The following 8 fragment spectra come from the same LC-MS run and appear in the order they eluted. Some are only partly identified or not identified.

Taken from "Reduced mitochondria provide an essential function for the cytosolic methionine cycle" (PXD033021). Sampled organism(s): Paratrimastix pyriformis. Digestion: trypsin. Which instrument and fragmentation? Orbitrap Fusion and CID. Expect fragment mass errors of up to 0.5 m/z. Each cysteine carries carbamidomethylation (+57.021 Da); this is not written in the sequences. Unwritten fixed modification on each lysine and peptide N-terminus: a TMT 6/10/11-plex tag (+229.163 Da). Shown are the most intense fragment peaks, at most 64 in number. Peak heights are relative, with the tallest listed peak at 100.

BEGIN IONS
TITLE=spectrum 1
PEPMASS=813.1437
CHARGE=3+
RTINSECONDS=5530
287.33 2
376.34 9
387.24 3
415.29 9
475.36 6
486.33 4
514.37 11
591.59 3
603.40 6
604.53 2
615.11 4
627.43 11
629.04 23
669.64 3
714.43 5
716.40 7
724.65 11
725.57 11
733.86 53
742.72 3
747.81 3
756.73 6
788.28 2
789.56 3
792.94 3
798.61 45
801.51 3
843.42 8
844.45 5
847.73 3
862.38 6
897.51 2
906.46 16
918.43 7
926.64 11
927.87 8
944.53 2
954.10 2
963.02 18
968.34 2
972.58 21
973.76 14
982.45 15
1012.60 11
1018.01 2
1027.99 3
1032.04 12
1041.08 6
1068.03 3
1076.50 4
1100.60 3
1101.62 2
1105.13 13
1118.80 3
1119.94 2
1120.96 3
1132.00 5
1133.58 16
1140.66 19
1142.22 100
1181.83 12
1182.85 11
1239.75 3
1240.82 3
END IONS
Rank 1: GQVISEEQRPGTPLLQVK (firm, 99%)
Error: -0.5 ppm; Backbone bonds with an ion: 13 of 17; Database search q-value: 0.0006
Peak labels:
287.33 b1
376.34 y1
387.24 a2
415.29 b2
475.36 y2
486.33 a3
514.37 b3
591.59 y9 2+
603.40 y3
604.53 y3 isotope
627.43 b4
629.04 b9 2+
714.43 b5
724.65 y11-H2O 2+
733.86 y11 2+
843.42 b6
844.45 b6 isotope
906.46 y14 2+
926.64 y6
944.53 a7
963.02 y15 2+
972.58 b7
973.76 b7 isotope
982.45 b16 2+
1032.04 b17 2+
1100.60 b8
1101.62 b8 isotope
1181.83 y9
1182.85 y9 isotope

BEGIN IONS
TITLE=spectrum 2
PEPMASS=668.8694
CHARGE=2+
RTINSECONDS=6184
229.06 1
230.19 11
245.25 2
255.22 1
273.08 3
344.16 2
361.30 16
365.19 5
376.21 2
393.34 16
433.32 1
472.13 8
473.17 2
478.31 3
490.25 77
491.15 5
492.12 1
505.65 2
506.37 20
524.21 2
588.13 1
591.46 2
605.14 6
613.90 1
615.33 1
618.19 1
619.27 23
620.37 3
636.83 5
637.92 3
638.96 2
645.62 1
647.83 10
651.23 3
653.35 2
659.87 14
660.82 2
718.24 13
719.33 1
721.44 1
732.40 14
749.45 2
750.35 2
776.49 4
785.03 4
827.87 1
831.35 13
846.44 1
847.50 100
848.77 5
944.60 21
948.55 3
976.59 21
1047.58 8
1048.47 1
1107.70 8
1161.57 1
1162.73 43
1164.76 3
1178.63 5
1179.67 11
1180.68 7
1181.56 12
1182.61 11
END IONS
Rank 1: YLILDEADR (firm, 99%)
Error: +0.4 ppm; Backbone bonds with an ion: 8 of 8; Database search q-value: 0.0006; From protein: RNA helicase (PAPYR_5201, A0ABQ8UI66)
Peak labels:
273.08 y2-NH3
344.16 y3-NH3
361.30 y3
365.19 a1
393.34 b1
472.13 y4-H2O
478.31 a2
490.25 y4
491.15 y4 isotope
506.37 b2
591.46 a3
605.14 y5
619.27 b3
620.37 b3 isotope
659.87 precursor-H2O 2+
718.24 y6
719.33 y6 isotope
732.40 b4
831.35 y7
847.50 b5
944.60 y8
948.55 a6
976.59 b6
1047.58 b7
1048.47 b7 isotope
1162.73 b8

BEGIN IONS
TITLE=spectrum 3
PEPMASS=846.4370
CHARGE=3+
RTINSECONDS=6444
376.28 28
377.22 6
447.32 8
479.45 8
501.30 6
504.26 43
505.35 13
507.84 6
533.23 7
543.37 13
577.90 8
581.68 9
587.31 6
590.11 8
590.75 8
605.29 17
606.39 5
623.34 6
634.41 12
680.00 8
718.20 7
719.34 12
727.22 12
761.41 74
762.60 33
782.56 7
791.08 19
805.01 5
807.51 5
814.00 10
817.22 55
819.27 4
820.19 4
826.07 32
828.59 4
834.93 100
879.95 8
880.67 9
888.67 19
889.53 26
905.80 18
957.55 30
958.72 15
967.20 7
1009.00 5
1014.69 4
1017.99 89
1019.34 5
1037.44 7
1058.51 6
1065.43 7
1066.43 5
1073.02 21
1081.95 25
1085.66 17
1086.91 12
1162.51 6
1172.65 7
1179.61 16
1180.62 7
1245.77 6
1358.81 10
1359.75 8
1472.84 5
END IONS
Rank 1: ITM[Oxidation]GLPVGACINCADNTGAK (firm, 99%)
Error: +1.5 ppm; Backbone bonds with an ion: 13 of 19; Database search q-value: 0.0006; From protein: 60S ribosomal protein L23 (PAPYR_3987, A0ABQ8UN69)
Peak labels:
376.28 y1
377.22 y1 isotope
447.32 y2
504.26 y3
505.35 y3 isotope
533.23 y8 2+
543.37 b9 2+
587.31 y4-H2O
605.29 y4
606.39 y4 isotope
623.34 b10 2+
680.00 b11 2+
719.34 y5
727.22 y11 2+
761.41 b5
791.08 y13 2+
817.22 b13 2+
879.95 y15-H2O 2+
957.55 b7
958.72 b7 isotope
967.20 b16 2+
1014.69 b8
1065.43 y8
1066.43 y8 isotope
1081.95 b19 2+
1085.66 b9
1162.51 y9-NH3
1179.61 y9
1180.62 y9 isotope
1245.77 b10
1358.81 b11
1359.75 b11 isotope
1472.84 b12

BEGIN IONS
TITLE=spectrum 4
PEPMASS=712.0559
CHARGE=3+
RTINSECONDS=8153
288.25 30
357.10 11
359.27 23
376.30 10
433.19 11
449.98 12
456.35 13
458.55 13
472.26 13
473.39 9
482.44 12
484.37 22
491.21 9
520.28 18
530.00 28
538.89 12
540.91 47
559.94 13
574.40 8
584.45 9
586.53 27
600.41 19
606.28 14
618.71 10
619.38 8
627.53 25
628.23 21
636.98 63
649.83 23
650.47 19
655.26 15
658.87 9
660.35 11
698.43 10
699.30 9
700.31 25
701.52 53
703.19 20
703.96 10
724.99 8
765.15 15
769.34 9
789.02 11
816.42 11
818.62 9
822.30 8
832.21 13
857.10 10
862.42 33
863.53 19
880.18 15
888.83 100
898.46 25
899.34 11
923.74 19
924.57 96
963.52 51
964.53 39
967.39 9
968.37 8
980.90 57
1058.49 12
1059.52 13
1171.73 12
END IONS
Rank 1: IIQAGGECITFDQLALR (firm, 99%)
Error: +0.2 ppm; Backbone bonds with an ion: 11 of 16; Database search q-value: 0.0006; From protein: 60S ribosomal protein L18-2 (PAPYR_6502, A0ABQ8UIS3)
Peak labels:
288.25 y2
359.27 y3
456.35 b2
472.26 y4
482.44 y8 2+
530.00 b8 2+ or y9-H2O 2+
538.89 y9 2+
584.45 b3
586.53 b9 2+
600.41 y5
636.98 b10 2+
698.43 y6-NH3
701.52 b11-H2O 2+
832.21 b13 2+
862.42 y7
863.53 y7 isotope
888.83 b14 2+
898.46 b7
899.34 b7 isotope
963.52 y8
964.53 y8 isotope
980.90 b16 2+
1058.49 b8
1171.73 b9

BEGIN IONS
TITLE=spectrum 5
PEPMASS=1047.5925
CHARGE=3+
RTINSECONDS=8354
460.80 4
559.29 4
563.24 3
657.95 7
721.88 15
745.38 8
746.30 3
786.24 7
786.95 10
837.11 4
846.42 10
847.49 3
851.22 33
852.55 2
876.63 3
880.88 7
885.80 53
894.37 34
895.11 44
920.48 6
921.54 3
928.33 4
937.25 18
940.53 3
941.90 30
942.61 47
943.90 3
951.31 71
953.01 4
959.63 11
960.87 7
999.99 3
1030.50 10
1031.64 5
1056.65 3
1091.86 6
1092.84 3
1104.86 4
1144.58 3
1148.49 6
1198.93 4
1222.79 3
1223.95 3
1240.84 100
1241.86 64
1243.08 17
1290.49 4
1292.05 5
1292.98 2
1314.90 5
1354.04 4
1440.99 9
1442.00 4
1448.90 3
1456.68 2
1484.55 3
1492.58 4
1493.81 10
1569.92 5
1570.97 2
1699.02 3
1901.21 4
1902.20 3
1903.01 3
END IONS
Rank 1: GFEKPSPIQEESIPLALTGESILAR (firm, 99%)
Error: +0.7 ppm; Backbone bonds with an ion: 13 of 24; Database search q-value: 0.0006; From protein: DEAD-box ATP-dependent RNA helicase 6 (PAPYR_4172, A0ABQ8UKN7)
Peak labels:
460.80 b4 2+
559.29 y5
563.24 b3
657.95 b8 2+
721.88 b9 2+
745.38 y7
746.30 y7 isotope
846.42 y8
847.49 y8 isotope
851.22 b11 2+
885.80 b12-H2O 2+ or b12-NH3 2+
894.37 b12 2+
920.48 b4
921.54 b4 isotope
941.90 b13-H2O 2+
951.31 b13 2+
959.63 y9
1030.50 y10
1031.64 y10 isotope
1091.86 b16 2+
1198.93 b18 2+
1240.84 y12
1241.86 y12 isotope
1314.90 b8
1440.99 y14
1442.00 y14 isotope
1569.92 y15
1570.97 y15 isotope
1699.02 y16

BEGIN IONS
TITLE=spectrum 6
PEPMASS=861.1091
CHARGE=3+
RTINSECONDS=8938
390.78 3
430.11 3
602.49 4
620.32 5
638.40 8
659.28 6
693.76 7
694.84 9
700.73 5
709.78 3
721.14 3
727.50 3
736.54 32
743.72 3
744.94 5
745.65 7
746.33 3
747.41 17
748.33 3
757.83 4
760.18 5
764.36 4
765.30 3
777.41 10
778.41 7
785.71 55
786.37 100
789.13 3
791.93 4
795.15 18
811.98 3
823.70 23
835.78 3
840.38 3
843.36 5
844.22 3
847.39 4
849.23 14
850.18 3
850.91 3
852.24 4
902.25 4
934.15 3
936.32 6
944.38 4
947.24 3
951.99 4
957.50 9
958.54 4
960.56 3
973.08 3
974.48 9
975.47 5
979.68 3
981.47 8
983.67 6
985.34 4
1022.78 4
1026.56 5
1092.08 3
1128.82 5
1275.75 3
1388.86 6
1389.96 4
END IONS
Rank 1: LQFEAEWALTNIASGTSEQTR (good, 90%)
Error: +1.2 ppm; Backbone bonds with an ion: 3 of 20; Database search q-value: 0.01; From protein: Importin subunit alpha (PAPYR_148, A0ABQ8UV00)
Peak labels:
620.32 y5
747.41 b4
748.33 b4 isotope
823.70 b12 2+
847.39 y8-H2O
936.32 y9
981.47 b16 2+

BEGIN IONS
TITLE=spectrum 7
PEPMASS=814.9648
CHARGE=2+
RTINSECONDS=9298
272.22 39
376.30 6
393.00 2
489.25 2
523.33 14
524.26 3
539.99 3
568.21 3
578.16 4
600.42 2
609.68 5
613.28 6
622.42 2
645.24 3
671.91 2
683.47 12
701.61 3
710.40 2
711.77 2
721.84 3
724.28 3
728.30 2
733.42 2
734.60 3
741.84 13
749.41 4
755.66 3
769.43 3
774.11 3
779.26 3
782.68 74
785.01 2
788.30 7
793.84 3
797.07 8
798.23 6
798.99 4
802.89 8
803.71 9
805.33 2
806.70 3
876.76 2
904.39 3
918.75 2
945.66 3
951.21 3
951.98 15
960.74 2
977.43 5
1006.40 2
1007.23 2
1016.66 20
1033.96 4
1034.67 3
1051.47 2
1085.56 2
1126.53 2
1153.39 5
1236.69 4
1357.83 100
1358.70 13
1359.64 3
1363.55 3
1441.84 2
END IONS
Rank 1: YANPLLDLLDPR (fair, 65%); or something else (speculative, 35%)
Peak labels:
272.22 y2
613.28 y5
710.40 y6-H2O
728.30 y6
788.30 b5
1016.66 b7
1034.67 y9-NH3
1051.47 y9
1236.69 y11
1357.83 b10
1358.70 b10 isotope

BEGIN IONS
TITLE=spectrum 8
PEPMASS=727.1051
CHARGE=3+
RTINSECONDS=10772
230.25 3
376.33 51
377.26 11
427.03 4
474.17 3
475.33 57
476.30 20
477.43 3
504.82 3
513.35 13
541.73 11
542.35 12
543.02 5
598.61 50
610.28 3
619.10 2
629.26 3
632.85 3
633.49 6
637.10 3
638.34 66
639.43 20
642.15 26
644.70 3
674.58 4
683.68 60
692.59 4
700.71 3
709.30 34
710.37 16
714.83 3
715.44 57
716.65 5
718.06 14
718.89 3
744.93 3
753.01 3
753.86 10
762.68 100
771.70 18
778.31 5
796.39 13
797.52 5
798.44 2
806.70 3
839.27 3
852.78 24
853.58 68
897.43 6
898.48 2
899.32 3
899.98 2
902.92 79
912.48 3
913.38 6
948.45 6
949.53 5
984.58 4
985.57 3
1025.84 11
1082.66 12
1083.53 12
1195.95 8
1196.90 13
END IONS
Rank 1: LLLDDLLGLSTSAYVK (firm, 99%)
Error: +0.8 ppm; Backbone bonds with an ion: 10 of 15; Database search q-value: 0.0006
Peak labels:
376.33 y1
377.26 y1 isotope
475.33 y2
476.30 y2 isotope
513.35 b7 2+
541.73 b8 2+
598.61 b9 2+
638.34 y3
639.43 y3 isotope
642.15 b10 2+
683.68 b11-H2O 2+
709.30 y4
710.37 y4 isotope
762.68 b13-H2O 2+
771.70 b13 2+
796.39 y5
797.52 y5 isotope
852.78 b14 2+
897.43 y6
898.48 y6 isotope
902.92 b15 2+
912.48 b6
984.58 y7
985.57 y7 isotope
1025.84 b7
1082.66 b8